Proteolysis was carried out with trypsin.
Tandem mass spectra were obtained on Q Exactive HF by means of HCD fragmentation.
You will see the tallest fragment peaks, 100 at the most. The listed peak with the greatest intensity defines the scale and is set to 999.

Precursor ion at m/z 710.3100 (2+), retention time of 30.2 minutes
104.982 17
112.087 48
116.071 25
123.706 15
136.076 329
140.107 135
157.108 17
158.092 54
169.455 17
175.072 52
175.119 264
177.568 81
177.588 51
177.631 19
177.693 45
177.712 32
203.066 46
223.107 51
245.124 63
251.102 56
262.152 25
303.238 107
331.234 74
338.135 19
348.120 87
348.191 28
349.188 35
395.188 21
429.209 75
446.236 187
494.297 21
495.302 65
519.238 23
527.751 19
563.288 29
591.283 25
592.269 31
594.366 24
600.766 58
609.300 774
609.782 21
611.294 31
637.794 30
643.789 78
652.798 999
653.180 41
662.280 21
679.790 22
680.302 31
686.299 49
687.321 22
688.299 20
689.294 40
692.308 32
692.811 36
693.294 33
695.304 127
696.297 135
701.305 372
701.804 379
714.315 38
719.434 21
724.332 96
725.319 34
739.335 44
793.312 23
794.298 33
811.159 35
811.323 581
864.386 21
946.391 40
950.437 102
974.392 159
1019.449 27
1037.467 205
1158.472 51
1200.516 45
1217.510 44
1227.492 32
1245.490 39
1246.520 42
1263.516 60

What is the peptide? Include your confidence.
* DSYSSRDYPSSR (0.99)

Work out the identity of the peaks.
112.087	immonium R-NH3
136.076	immonium Y
157.108	y1-H2O
158.092	y1-NH3
175.072	a2
175.119	y1
203.066	b2
223.107	internal SY-CO
245.124	y2-NH3
251.102	internal SY
262.152	y2
338.135	a3
348.120	b3-H2O
429.209	y4-NH3
446.236	y4
519.238	y9-NH3 2+
527.751	y9 2+
592.269	y5-NH3
600.766	y10-NH3 2+
609.300	y5
643.789	y11-H2O 2+
652.798	y11 2+
696.297	b6
701.305	parent-H2O 2+
701.804	parent-NH3 2+
724.332	y6
793.312	b7-H2O
794.298	b7-NH3
811.323	b7
946.391	a8
950.437	y8-NH3
974.392	b8
1037.467	y9-NH3
1158.472	b10
1227.492	b11-H2O